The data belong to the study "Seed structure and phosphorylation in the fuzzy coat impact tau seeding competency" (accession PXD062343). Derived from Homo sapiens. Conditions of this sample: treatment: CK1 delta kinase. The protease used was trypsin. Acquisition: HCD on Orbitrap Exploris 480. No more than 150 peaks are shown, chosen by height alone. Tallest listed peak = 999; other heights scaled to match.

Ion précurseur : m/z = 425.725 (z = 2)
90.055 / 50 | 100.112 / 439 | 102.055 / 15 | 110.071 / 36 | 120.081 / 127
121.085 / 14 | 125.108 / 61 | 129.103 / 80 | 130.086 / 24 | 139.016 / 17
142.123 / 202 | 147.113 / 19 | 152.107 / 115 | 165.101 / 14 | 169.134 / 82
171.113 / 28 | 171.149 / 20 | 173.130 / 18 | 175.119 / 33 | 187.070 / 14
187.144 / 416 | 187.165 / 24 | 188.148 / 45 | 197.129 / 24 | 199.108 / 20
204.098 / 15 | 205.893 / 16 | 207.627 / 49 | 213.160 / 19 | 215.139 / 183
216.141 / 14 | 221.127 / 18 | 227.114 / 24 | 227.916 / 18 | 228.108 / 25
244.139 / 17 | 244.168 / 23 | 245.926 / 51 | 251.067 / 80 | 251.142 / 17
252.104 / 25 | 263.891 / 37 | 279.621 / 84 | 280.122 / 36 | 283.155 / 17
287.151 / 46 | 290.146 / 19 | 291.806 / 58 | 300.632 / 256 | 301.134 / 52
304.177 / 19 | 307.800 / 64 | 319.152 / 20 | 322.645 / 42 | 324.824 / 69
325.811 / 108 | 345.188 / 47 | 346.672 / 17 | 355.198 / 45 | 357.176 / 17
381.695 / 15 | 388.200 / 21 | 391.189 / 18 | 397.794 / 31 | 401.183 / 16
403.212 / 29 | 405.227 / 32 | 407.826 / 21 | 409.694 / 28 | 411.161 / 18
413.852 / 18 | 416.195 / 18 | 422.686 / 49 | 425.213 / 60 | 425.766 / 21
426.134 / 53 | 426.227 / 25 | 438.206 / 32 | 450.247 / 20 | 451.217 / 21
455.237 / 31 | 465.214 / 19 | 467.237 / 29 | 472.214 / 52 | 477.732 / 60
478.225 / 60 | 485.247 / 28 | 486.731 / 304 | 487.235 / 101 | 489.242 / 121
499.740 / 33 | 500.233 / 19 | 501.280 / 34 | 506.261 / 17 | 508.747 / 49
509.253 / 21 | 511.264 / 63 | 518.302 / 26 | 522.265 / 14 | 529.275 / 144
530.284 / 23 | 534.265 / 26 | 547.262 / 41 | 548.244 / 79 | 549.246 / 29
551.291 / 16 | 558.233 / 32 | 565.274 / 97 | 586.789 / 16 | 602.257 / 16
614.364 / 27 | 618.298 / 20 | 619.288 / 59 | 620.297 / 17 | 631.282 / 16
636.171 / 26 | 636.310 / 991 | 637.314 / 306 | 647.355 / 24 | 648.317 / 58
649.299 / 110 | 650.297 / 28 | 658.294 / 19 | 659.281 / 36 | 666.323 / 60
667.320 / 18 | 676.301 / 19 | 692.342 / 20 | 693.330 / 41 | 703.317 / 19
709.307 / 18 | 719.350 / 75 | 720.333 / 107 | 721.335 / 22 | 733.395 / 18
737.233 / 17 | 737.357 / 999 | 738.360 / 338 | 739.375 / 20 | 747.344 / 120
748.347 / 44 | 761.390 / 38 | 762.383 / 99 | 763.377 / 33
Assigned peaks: 90.055 -> y1 +A, 204.098 -> y2 +N, 489.242 -> y4 +RE, 636.310 -> y5 +F, 737.357 -> y6 +T, 215.139 -> b2 +LT, 647.355 -> b5 +FRE, 761.390 -> b6 +N, 187.070 -> y2-NH3, 472.214 -> y4-NH3, 618.298 -> y5-H2O, 619.288 -> y5-NH3, 719.350 -> y6-H2O, 720.333 -> y6-NH3, 197.129 -> b2-H2O, 501.280 -> b4-NH3, 251.142 -> b4-NH3²⁺, 187.144 -> a2, 733.395 -> a6, 304.177 -> int. FR, 405.227 -> int. TFR, 534.265 -> int. TFRE, 547.262 -> int. FREN, 102.055 -> imm. E, 120.081 -> imm. F, 121.085 -> imm. F isotope, 188.148 -> a2 isotope, 216.141 -> b2 isotope, 620.297 -> y5-NH3 isotope, 637.314 -> y5 isotope, 721.335 -> y6-NH3 isotope, 738.360 -> y6 isotope
Match: LTFRENA (confidence 99%)
Chemical formula: C37H59N11O12
Matched intensity: 45%
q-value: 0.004
From protein: Microtubule-associated protein tau (MAPT, P10636)
Residues: 693-699
Species: Homo sapiens
Measured neutral mass: 849.435 Da
Cleavage: one end was not made by the enzyme